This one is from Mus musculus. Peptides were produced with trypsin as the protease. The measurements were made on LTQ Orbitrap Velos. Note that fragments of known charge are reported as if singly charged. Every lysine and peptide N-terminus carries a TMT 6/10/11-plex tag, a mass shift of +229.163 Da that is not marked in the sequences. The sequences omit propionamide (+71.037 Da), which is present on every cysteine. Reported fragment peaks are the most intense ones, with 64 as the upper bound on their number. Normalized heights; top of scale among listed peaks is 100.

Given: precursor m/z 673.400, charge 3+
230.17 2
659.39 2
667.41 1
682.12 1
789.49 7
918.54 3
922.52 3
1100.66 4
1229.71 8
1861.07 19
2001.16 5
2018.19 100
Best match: SKDEPQRETLK (low)
Neutral mass: 2017.178 Da
Peak assignments: [(230.17, "intact tag"), (667.41, "parent-18^3"), (789.49, "b3"), (918.54, "b4"), (1100.66, "y7"), (1229.71, "y8"), (2018.19, "parent")]